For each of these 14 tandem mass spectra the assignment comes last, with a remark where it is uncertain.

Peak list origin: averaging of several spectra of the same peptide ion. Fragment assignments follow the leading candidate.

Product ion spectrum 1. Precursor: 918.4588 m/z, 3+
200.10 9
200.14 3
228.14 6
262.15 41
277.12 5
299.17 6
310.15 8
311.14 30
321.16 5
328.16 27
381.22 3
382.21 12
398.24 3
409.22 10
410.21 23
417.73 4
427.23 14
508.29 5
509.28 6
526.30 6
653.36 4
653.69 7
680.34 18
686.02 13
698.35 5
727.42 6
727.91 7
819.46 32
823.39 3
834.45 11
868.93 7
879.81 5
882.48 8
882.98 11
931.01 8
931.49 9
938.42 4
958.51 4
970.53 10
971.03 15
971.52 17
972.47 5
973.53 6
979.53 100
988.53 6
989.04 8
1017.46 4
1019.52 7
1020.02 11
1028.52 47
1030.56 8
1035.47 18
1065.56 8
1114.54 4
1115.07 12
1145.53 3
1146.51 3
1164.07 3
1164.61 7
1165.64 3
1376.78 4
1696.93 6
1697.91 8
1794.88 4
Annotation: y2+ +SR = 262.15 | y9+ = 973.53 | y13++ = 727.42 | y15++ +PS = 819.46 | y19++ = 1028.52 | y21++ +GD = 1114.54 | y22++ +V = 1164.07 | b2+ +QA = 200.10 | b3+ +Q = 328.16 | b4+ +V = 427.23 | b5+ +V = 526.30 | b7+ +GD = 698.35 | y17-H3PO4++ = 882.48 | y18-H3PO4++ = 931.01 | y19-H3PO4++ = 979.53 | y19-H2O++ = 1019.52 | y19-NH3++ = 1020.02 | y21-H3PO4++ = 1065.56 | y22-H3PO4++ = 1115.07 | y23-H3PO4++ = 1164.61 | b3-H2O+ = 310.15 | b3-NH3+ = 311.14 | b4-H2O+ = 409.22 | b4-NH3+ = 410.21 | b5-H2O+ = 508.29 | b5-NH3+ = 509.28 | b7-H2O+ = 680.34 | internal-QV-CO = 200.14 | internal-QV = 228.14 | internal-AQV = 299.17 | internal-AQVV = 398.24 | y13++ iso1 = 727.91 | y17-H3PO4++ iso1 = 882.98
Shortlist:
1. QAQVVGDPPGS(+79.97)PSPVQRPTTLALDSR, 85%
PTMs: phosphorylation on S11
Calculated mass: 2752.3545 Da
Protein: Unconventional myosin-IXb (Myo9b, Q9QY06)
Order not shown by the fragments: Q1-A2, G6-D7, P8-S11, P12-S13, P14-R17, P18-D24, S25-R26

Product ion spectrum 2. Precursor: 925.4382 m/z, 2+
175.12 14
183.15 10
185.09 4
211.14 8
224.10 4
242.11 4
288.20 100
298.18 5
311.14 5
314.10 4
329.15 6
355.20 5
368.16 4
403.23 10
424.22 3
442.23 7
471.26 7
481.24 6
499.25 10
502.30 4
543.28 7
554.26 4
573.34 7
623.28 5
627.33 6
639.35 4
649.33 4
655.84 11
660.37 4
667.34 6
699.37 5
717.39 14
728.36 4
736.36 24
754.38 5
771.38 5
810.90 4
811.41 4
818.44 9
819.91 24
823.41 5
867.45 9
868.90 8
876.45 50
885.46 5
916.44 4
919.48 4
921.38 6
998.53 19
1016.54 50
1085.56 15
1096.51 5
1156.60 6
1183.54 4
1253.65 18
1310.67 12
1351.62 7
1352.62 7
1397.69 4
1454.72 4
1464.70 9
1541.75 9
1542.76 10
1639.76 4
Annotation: y1+ +R = 175.12 | y2+ +I = 288.20 | y3+ +D = 403.23 | y4+ +V = 502.30 | y5+ +A = 573.34 | y6+ +S = 660.37 | y7+ +G = 717.39 | y8+ +T = 818.44 | y9+ +T = 919.48 | y10+ +P = 1016.54 | y11+ +S(+79.97) = 1183.54 | y13+ +PA = 1351.62 | y18++ = 868.90 | b2+ +LP = 211.14 | b3+ +S = 298.18 | b4+ +G = 355.20 | b5+ +S = 442.23 | b6+ +G = 499.25 | b8+ +PA = 667.34 | y10-H2O+ = 998.53 | y11-H3PO4+ = 1085.56 | y11-H3PO4++ = 543.28 | y12-H3PO4+ = 1156.60 | y13-H3PO4+ = 1253.65 | y13-H3PO4++ = 627.33 | y14-H3PO4+ = 1310.67 | y14-H3PO4++ = 655.84 | y15-H3PO4+ = 1397.69 | y16-H3PO4+ = 1454.72 | y17-H3PO4+ = 1541.75 | y17-H3PO4++ = 771.38 | y18-H3PO4++ = 819.91 | b5-H2O+ = 424.22 | b6-H2O+ = 481.24 | b8-H2O+ = 649.33 | b9-H3PO4+ = 736.36 | b17-H3PO4+ = 1464.70 | a2+ = 183.15 | a6+ = 471.26 | a8+ = 639.35 | p-H3PO4++ = 876.45 | p-H2O++ = 916.44 | internal-PS = 185.09 | internal-PSG-H2O = 224.10 | internal-PSG = 242.11 | internal-PSGS = 329.15 | y13+ iso1 = 1352.62 | y17-H3PO4+ iso1 = 1542.76
Shortlist:
1. LPSGSGPAS(+79.97)PTTGSAVDIR, 98%
PTMs: phosphorylation on S9
Calculated mass: 1848.8619 Da
Order not shown by the fragments: P7-A8

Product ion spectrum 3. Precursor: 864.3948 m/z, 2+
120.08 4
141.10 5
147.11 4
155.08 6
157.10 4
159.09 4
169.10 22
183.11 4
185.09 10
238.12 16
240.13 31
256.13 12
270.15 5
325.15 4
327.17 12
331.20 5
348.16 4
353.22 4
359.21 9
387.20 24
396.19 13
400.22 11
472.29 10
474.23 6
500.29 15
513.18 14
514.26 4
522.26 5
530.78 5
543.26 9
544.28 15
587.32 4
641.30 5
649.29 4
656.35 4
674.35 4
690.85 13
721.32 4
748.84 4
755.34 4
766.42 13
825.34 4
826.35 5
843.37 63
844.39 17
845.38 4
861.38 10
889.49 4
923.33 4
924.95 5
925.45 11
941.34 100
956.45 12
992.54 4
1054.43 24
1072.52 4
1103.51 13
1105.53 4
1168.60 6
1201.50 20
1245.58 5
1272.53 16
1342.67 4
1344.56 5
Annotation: y3+ +PSR = 359.21 | y8+ = 941.34 | y9+ +L = 1054.43 | y10+ +F = 1201.50 | y11+ +A = 1272.53 | b7+ = 674.35 | y8-H3PO4+ = 843.37 | y8-H2O+ = 923.33 | y9-H3PO4+ = 956.45 | y10-H3PO4+ = 1103.51 | y12-H3PO4+ = 1245.58 | y13-H3PO4+ = 1342.67 | y14-H2O++ = 755.34 | b2-H2O+ = 183.11 | b3-H2O+ = 270.15 | internal-PA-CO = 141.10 | internal-SP-CO = 157.10 | internal-PA = 169.10 | internal-SP = 185.09 | internal-SPA-H2O = 238.12 | internal-PAA = 240.13 | internal-SPA = 256.13 | internal-SPAA = 327.17 | internal-PAAF = 387.20 | internal-PAAFL = 500.29 | immonium F = 120.08
Shortlist:
1. LSSPAAFLPAC(+57.02)SS(+79.97)PSR, 70%
2. LSSPAAFLPAC(+57.02)S(+79.97)SPSR, 20%
Localization is not certain.
Protein: C2 domain-containing protein 5 (C2cd5, Q7TPS5)

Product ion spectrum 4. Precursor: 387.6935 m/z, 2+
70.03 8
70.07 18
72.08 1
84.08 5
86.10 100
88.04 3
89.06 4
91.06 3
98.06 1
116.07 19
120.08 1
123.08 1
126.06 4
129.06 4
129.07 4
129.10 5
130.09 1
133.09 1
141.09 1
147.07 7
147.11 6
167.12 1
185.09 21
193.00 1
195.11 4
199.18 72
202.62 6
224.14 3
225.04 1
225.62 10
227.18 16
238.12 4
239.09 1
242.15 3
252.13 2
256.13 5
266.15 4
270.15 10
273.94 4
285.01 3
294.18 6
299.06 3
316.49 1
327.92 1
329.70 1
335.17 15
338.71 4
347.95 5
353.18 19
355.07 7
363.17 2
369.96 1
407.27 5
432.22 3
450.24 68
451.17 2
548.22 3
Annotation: y1+ +P = 116.07 | y3+ +GP = 270.15 | y4+ +T(+79.97) = 451.17 | y5+ +P = 548.22 | b2+ +LL = 227.18 | y1-H2O+ = 98.06 | y2-H2O+ = 195.11 | y3-H2O+ = 252.13 | y4-H3PO4+ = 353.18 | y5-H3PO4+ = 450.24 | b4-H3PO4+ = 407.27 | a2+ = 199.18 | p-H3PO4++ = 338.71 | immonium P = 70.07 | immonium L/I = 86.10
Shortlist:
1. LLPT(+79.97)GPP, 99%
PTMs: phosphorylation on T4
Calculated mass: 773.3725 Da
Protein: Palmitoyltransferase ZDHHC5 (Zdhhc5, Q8VDZ4)
Order not shown by the fragments: G5-P6

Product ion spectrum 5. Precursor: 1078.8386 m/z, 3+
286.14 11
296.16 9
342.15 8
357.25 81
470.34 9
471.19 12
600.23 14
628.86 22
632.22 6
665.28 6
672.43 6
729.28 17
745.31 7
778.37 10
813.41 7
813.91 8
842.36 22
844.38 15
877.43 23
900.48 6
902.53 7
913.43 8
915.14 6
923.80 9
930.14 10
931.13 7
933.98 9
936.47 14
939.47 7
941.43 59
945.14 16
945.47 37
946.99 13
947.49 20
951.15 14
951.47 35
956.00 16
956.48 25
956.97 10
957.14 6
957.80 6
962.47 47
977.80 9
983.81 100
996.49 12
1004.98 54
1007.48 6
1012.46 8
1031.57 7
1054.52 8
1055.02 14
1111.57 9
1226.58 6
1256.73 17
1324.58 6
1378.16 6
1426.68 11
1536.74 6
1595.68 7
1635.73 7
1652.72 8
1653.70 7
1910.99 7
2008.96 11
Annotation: y3+ +PIK = 357.25 | y4+ +L = 470.34 | y6+ +TT = 672.43 | y8+ +TE = 902.53 | y9+ +E = 1031.57 | y11+ +PK = 1256.73 | y11++ = 628.86 | y14++ +TTS(+79.97) = 813.41 | y18+ = 2008.96 | y18++ = 1004.98 | y19++ +V = 1054.52 | y24++ = 1378.16 | y25++ +P = 1426.68 | y26+++ +P = 983.81 | y27+++ +A = 1007.48 | b3+ +DVA = 286.14 | b11+ = 1226.58 | y18-H3PO4+ = 1910.99 | y18-H3PO4++ = 956.00 | y18-NH3++ = 996.49 | internal-PPM(+15.99) = 342.15 | internal-PPM(+15.99)E = 471.19 | internal-PPM(+15.99)EE = 600.23 | internal-PM(+15.99)EEE = 632.22 | internal-PPM(+15.99)EEE = 729.28 | internal-PM(+15.99)EEEI = 745.31 | y14++ iso1 = 813.91 | y18-H3PO4++ iso1 = 956.48 | y19++ iso1 = 1055.02
Shortlist:
1. DVAPPM(+15.99)EEEIVPGNDTTS(+79.97)PKETETTLPIK, 70%
2. DVAPPM(+15.99)EEEIVPGNDT(+79.97)TSPKETETTLPIK, 10%
3. DVAPPM(+15.99)EEEIVPGNDTT(+79.97)SPKETETTLPIK, 10%
Localization is not certain.
Protein: Microtubule-associated protein 4 (Map4, P27546)

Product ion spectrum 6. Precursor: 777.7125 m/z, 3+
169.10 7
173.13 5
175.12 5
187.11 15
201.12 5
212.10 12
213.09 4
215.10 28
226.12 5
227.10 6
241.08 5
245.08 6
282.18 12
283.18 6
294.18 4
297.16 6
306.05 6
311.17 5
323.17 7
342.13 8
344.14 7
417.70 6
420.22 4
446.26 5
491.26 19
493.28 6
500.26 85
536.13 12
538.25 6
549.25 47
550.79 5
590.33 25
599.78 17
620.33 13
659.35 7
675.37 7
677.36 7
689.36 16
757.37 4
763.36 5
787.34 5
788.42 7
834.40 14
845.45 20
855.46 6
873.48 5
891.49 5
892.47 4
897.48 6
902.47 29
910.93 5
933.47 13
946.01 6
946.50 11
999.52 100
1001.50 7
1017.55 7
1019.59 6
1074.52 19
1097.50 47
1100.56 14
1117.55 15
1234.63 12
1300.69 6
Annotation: y1+ +R = 175.12 | y4+ +ALS = 446.26 | y6+ +SS = 620.33 | y7+ +S(+79.97) = 787.34 | y11+ = 1097.50 | y11++ = 549.25 | y12++ +T = 599.78 | b2+ +VD = 215.10 | b3+ +E = 344.14 | b5+ +PP = 538.25 | b7+ +PQ = 763.36 | b8+ +A = 834.40 | b9+ +V = 933.47 | b12+ +SLT = 1234.63 | y7-H3PO4+ = 689.36 | y8-H3PO4+ = 788.42 | y9-H3PO4+ = 845.45 | y10-H3PO4+ = 902.47 | y11-H3PO4+ = 999.52 | y11-H3PO4++ = 500.26 | y12-H3PO4+ = 1100.56 | y12-H3PO4++ = 550.79 | y14-H3PO4+ = 1300.69 | a2+ = 187.11 | internal-SL-CO = 173.13 | internal-SL = 201.12 | internal-PGG = 212.10 | internal-PQ = 226.12 | internal-EP = 227.10 | internal-DE = 245.08 | internal-PQA = 297.16 | internal-PGGV = 311.17 | internal-PPQ = 323.17 | internal-DEP = 342.13 | internal-PPPQ = 420.22 | internal-PPPQA = 491.26 | internal-PPQAV = 493.28 | internal-PPPQAV = 590.33
Shortlist:
1. VDEPPPQAVSLTPGGVS(+79.97)SSALSR, 95%
PTMs: phosphorylation on S17
Calculated mass: 2330.1155 Da
Protein: Endothelial cell-selective adhesion molecule (Esam, Q925F2)
Order not shown by the fragments: V1-D2, P6-Q7, S10-L11, P13-V16, A20-S22

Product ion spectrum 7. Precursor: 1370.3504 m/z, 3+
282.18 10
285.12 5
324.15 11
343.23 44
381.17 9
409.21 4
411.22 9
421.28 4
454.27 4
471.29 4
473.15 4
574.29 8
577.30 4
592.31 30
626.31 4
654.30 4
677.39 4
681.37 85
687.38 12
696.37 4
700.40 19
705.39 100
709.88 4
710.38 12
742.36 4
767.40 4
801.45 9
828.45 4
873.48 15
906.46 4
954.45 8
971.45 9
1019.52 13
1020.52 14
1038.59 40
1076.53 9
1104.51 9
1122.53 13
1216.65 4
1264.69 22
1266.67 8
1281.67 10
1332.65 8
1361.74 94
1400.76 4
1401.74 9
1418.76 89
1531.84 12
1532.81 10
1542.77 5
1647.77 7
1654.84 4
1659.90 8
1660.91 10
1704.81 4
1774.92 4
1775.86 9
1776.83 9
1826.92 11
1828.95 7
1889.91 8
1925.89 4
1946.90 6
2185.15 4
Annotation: y3+ +PVK = 343.23 | y4+ +Q = 471.29 | y7+ +GTA = 700.40 | y8+ +Q = 828.45 | y10+ +PI = 1038.59 | y12+ +PE = 1264.69 | y13+ +P = 1361.74 | y13++ = 681.37 | y14+ +G = 1418.76 | y14++ = 709.88 | y15+ +L = 1531.84 | y17+ +GA = 1659.90 | y18+ +D = 1774.92 | y22+ = 2185.15 | b10+ = 971.45 | y4-NH3+ = 454.27 | y14-H2O+ = 1400.76 | y14-NH3+ = 1401.74 | b4-H3PO4+ = 285.12 | b7-H3PO4+ = 592.31 | b8-H3PO4+ = 705.39 | b10-H3PO4+ = 873.48 | b14-H3PO4+ = 1281.67 | b19-H3PO4+ = 1826.92 | internal-LPA = 282.18 | internal-PPE = 324.15 | internal-PAPD = 381.17 | internal-PDPV = 409.21 | internal-EPIA = 411.22 | internal-PPLL = 421.28 | internal-PAPDPV = 577.30 | y17+ iso1 = 1660.91
Shortlist:
1. ASGS(+79.97)PPLLPAPDPVSLESEPIAEDGALGPPEPIQGTAQPVK, 80%
2. AS(+79.97)GSPPLLPAPDPVSLESEPIAEDGALGPPEPIQGTAQPVK, 10%
Localization is not certain.
Protein: Tether containing UBX domain for GLUT4 (Aspscr1, Q8VBT9)

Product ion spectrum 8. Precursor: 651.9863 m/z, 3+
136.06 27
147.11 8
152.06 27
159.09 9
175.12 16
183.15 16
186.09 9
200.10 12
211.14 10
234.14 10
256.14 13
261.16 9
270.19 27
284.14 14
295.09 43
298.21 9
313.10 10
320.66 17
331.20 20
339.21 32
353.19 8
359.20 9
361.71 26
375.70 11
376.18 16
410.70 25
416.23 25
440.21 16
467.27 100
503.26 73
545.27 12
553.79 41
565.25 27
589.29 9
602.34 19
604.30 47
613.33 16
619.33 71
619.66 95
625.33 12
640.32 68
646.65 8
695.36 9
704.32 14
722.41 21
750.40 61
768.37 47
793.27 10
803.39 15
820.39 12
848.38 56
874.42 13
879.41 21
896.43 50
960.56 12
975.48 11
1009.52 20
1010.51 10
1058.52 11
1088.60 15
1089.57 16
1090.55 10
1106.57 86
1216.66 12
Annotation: y1+ +R = 175.12 | y3+ +PS = 359.20 | y4+ +G = 416.23 | y5+ +S = 503.26 | y6+ +H = 640.32 | y6++ = 320.66 | y7+ +Q = 768.37 | y8+ +Q = 896.43 | y9+ +L = 1009.52 | y10+ +P = 1106.57 | y10++ = 553.79 | y12++ +PW = 695.36 | b2+ +RL = 270.19 | b4+ +S(+79.97)Q = 565.25 | b6+ +PW = 848.38 | b8+ +PL = 1058.52 | y4-NH3++ = 200.10 | y7-NH3++ = 376.18 | y8-NH3+ = 879.41 | y8-NH3++ = 440.21 | y10-NH3++ = 545.27 | b3-H3PO4+ = 339.21 | b4-H3PO4+ = 467.27 | b4-H3PO4++ = 234.14 | b6-H3PO4+ = 750.40 | b9-H3PO4+ = 1088.60 | b10-H3PO4+ = 1216.66 | a6+ = 820.39 | p-H3PO4+++ = 619.33 | internal-PL-CO = 183.15 | internal-PL = 211.14 | internal-PW-CO = 256.14 | internal-PW = 284.14 | immonium W = 159.09 | p-H3PO4+++ iso1 = 619.66 | y9+ iso1 = 1010.51
Shortlist:
1. RLS(+79.97)QPWPLQQHSGPSR, 99%
PTMs: phosphorylation on S3
Calculated mass: 1952.9370 Da
Protein: Latent-transforming growth factor beta-binding protein 2 (Ltbp2, O08999)
Order not shown by the fragments: R1-L2, S3-Q4, P5-W6, P14-S15

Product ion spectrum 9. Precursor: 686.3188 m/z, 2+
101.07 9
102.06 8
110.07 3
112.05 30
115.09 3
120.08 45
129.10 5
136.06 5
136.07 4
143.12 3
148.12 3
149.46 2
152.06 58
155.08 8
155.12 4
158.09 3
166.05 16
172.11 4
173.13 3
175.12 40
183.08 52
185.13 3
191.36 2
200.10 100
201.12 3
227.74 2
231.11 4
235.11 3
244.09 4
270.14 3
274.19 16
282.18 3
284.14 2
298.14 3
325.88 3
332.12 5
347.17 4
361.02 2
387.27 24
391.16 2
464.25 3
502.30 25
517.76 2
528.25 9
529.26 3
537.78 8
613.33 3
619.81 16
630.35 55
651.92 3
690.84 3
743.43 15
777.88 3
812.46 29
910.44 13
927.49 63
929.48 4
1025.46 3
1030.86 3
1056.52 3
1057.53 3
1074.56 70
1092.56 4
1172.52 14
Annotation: y1+ +R = 175.12 | y2+ +V = 274.19 | y3+ +L = 387.27 | y4+ +D = 502.30 | y5+ +Q = 630.35 | y6+ +I = 743.43 | y7+ +S(+79.97) = 910.44 | y8+ +D = 1025.46 | y9+ +F = 1172.52 | b2+ +AQ = 200.10 | b3+ +F = 347.17 | y1-NH3+ = 158.09 | y5-NH3+ = 613.33 | y7-H3PO4+ = 812.46 | y8-H3PO4+ = 927.49 | y8-H3PO4++ = 464.25 | y9-H3PO4+ = 1074.56 | y9-H3PO4++ = 537.78 | b2-NH3+ = 183.08 | a2+ = 172.11 | internal-QD = 244.09 | internal-QFD = 391.16 | immonium Q = 101.07 | immonium F = 120.08
Shortlist:
1. AQFDS(+79.97)IQDLVR, 99%
PTMs: phosphorylation on S5
Calculated mass: 1370.6231 Da
Protein: Tyrosine-protein kinase Fgr (Fgr, P14234)
Order not shown by the fragments: A1-Q2

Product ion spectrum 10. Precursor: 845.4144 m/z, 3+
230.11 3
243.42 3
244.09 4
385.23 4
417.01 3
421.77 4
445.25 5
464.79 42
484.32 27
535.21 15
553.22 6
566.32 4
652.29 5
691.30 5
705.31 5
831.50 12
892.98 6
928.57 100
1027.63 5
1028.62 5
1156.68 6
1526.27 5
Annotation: y4+ = 484.32 | y7+ +PLH = 831.50 | y8+ +P = 928.57 | y8++ = 464.79 | y9+ +V = 1027.63 | y10+ +E = 1156.68 | y16++ = 892.98 | b6-H3PO4+ = 553.22 | b7-H3PO4+ = 652.29 | a3+ = 230.11 | internal-DQ = 244.09 | internal-PPLH = 445.25 | y9+ iso1 = 1028.62
Shortlist:
1. EGAS(+79.97)PEVGSLDQQEVPPLHPVIR, 90%
PTMs: phosphorylation on S4
Calculated mass: 2533.2214 Da
Protein: Thyroxine-binding globulin (Serpina7, P61939)
Order not shown by the fragments: E1-V7, G8-Q13, P17-H19, P20-R23

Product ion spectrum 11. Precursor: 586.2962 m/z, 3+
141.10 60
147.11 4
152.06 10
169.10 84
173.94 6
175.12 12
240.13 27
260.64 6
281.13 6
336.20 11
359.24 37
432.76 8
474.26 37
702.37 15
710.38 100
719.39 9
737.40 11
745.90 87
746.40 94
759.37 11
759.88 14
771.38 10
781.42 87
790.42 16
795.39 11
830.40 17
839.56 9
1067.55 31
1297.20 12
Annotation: y1+ +R = 175.12 | y3+ +LA = 359.24 | y4+ +D = 474.26 | y6+ +LD = 702.37 | y13++ = 759.37 | y15++ +AA = 830.40 | b2+ +PA = 169.10 | b3+ +A = 240.13 | y10-H3PO4+ = 1067.55 | y13-H3PO4++ = 710.38 | y14-H3PO4++ = 745.90 | y15-H3PO4++ = 781.42 | b7-H2O++ = 336.20 | a2+ = 141.10 | y14-H3PO4++ iso1 = 746.40 | y13++ iso1 = 759.88
Shortlist:
1. PAAPVRPAQS(+79.97)LDDLAR, 99%
PTMs: phosphorylation on S10
Calculated mass: 1755.8669 Da
Protein: Rho GTPase-activating protein 27 (Arhgap27, A2AB59)
Order not shown by the fragments: P4-S10, L11-D12, L14-A15

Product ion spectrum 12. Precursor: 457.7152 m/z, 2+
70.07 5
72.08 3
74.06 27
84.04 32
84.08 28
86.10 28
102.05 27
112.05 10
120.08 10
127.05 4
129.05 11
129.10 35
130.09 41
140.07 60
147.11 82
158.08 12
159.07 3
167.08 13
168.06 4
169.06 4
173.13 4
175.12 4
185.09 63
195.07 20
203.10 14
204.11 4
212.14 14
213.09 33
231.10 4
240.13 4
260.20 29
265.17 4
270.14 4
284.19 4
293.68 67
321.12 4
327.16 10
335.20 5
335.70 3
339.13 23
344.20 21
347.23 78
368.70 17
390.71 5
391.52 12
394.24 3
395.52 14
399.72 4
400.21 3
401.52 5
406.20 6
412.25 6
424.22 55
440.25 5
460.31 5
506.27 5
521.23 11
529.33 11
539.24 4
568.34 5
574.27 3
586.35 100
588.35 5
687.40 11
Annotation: y1+ +K = 147.11 | y2+ +L = 260.20 | y3+ +S = 347.23 | y4+ +L = 460.31 | b2+ +ET = 231.10 | y1-H2O+ = 129.10 | y1-NH3+ = 130.09 | y5-H3PO4+ = 529.33 | y5-H3PO4++ = 265.17 | y6-H3PO4+ = 586.35 | y6-H3PO4++ = 293.68 | y7-H3PO4+ = 687.40 | y7-H3PO4++ = 344.20 | b2-H2O+ = 213.09 | a1+ = 102.05 | a2+ = 203.10 | internal-TG = 159.07 | immonium T = 74.06 | immonium E-H2O = 84.04 | immonium K-NH3 = 84.08 | immonium L/I = 86.10 | a2+ iso1 = 204.11
Shortlist:
1. ETGS(+79.97)LSLK, 99%
PTMs: phosphorylation on S4
Calculated mass: 913.4158 Da
Protein: Serine/threonine-protein kinase 10 (Stk10, O55098)
Order not shown by the fragments: E1-T2, G3-S4

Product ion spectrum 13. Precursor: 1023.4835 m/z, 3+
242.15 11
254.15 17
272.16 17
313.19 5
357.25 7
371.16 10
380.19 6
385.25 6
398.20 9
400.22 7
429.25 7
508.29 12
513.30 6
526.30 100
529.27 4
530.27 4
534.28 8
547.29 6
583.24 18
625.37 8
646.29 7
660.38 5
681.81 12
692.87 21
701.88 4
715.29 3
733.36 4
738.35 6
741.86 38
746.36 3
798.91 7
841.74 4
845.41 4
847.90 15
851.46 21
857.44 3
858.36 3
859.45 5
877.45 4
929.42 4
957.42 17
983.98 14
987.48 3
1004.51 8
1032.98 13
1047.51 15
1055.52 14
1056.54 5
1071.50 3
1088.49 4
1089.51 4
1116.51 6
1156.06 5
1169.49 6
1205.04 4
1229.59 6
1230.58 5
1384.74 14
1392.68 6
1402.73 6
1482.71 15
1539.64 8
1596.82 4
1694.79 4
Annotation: y5+ = 429.25 | y6+ +P = 526.30 | y7+ +V = 625.37 | y7++ = 313.19 | y9+ +PE = 851.46 | y15+ = 1482.71 | y15++ = 741.86 | y17+ +PD = 1694.79 | y17++ = 847.90 | y21++ = 1032.98 | y24++ +SQE = 1205.04 | b3+ +ISA = 272.16 | b4+ +L = 385.25 | b5+ +Q = 513.30 | b6+ +F = 660.38 | b9+ +SQE = 1004.51 | y15-H3PO4+ = 1384.74 | y15-H3PO4++ = 692.87 | y17-H3PO4+ = 1596.82 | y17-H3PO4++ = 798.91 | y21-H3PO4++ = 983.98 | y22-H2O++ = 1088.49 | y24-H3PO4++ = 1156.06 | y25-H3PO4++ = 1229.59 | b3-H2O+ = 254.15 | b9-NH3+ = 987.48 | a4+ = 357.25 | internal-LQ = 242.15 | internal-PASD = 371.16 | internal-PPGGA = 380.19 | internal-SALQ = 400.22 | internal-PASDPD = 583.24
Shortlist:
1. ISALQFSQEPASDPDPGPRGS(+79.97)PEVPPGGAK, 90%
PTMs: phosphorylation on S21
Calculated mass: 3067.4288 Da
Protein: Ras-related protein Rab-44 (Rab44, Q8CB87)
Order not shown by the fragments: I1-A3, S7-E9, P10-D13, P14-D15, P16-S21, P22-E23, P26-K30

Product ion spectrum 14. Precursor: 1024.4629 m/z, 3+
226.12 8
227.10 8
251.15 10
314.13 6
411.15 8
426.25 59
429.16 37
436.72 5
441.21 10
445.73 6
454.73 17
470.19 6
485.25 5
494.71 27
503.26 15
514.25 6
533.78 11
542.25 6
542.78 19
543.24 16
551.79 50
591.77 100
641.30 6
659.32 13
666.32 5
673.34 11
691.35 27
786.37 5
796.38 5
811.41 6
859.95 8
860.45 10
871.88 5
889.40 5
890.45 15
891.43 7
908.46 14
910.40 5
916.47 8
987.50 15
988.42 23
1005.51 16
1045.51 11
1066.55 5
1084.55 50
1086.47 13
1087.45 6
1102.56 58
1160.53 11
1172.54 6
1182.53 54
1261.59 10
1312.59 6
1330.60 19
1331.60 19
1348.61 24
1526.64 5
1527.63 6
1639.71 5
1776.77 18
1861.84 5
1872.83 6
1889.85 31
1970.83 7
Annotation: y4+ = 426.25 | y9+ = 988.42 | y9++ = 494.71 | y10++ +P = 543.24 | y11+ +P = 1182.53 | y11++ = 591.77 | b2+ +IH = 251.15 | b6+ = 691.35 | b8+ +PQ = 916.47 | b9+ +E = 1045.51 | b10+ +D = 1160.53 | b11+ +T = 1261.59 | b12+ +S = 1348.61 | b16+ = 1776.77 | b17+ +I = 1889.85 | y9-H3PO4+ = 890.45 | y9-H3PO4++ = 445.73 | y10-H3PO4+ = 987.50 | y11-H3PO4+ = 1084.55 | y11-H3PO4++ = 542.78 | b6-H2O+ = 673.34 | b9-H2O++ = 514.25 | b12-H2O+ = 1330.60 | b17-NH3+ = 1872.83 | a17+ = 1861.84 | internal-PQ = 226.12 | internal-PE = 227.10 | internal-SPE = 314.13 | internal-PESD = 429.16 | internal-PQSQ = 441.21 | internal-PQED = 470.19 | internal-PPPPN = 503.26 | internal-PESDI = 542.25 | internal-PQSQPQ = 666.32 | b12-H2O+ iso1 = 1331.60
Shortlist:
1. IHPQSQPQEDTSPESDIPPPPNSS(+79.97)PPGR, 75%
2. IHPQSQPQEDTSPESDIPPPPNS(+79.97)SPPGR, 15%
Localization is not certain.
Protein: Neutrophil cytosol factor 2 (Ncf2, O70145)

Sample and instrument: The sample was taken from Mus musculus. Acquired with HCD fragmentation.